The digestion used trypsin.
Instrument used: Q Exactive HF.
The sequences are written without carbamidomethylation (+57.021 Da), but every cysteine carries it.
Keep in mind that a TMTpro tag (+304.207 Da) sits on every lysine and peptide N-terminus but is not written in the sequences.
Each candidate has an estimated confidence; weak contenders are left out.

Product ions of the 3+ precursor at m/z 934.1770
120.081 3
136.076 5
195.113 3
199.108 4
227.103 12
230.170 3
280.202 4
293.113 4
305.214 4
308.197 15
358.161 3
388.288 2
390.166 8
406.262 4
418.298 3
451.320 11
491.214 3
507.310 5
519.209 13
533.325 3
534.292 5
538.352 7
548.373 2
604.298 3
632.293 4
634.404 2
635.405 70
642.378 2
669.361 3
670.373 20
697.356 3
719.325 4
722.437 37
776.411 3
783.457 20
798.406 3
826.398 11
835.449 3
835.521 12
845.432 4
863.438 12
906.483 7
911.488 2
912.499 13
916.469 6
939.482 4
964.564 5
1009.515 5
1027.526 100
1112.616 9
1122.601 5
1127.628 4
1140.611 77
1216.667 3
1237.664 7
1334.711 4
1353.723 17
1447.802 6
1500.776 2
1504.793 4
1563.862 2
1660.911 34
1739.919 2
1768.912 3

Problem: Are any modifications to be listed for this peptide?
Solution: The answer is no.

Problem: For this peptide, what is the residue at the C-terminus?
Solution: The residue is lysine (K).

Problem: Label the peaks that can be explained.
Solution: y1 +K 451.320; y2 +S 538.352; y3 +P 635.405; y4 +S 722.437; y5 +L 835.521; y6 +E 964.564; y7 +Y 1127.628; y9 +PE 1353.723; y11 +PL 1563.862; y12 +P 1660.911; b1 +T 406.262; b2 +T 507.310; b3 +Y 670.373; b4 +L 783.457; b5 +E 912.499; b6 +D 1027.526; b7 +L 1140.611; b8 +P 1237.664; b9 +P 1334.711; b10 +L 1447.802; b6-H2O 1009.515; b7-H2O 1122.601; a3 642.378; a7 1112.616; int. PP 195.113; int. PE-CO 199.108; int. PE 227.103; int. EY 293.113; int. LPP 308.197; int. LED 358.161; int. PEY 390.166; int. PEYE 519.209; int. PPLPE 534.292; int. PEYEL 632.293; int. PPLPEY 697.356; int. PEYELS 719.325; Imm-Y 136.076; whole tag 305.214

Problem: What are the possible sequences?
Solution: TTYLEDLPPLPEYELSPSK
Certainty: 99%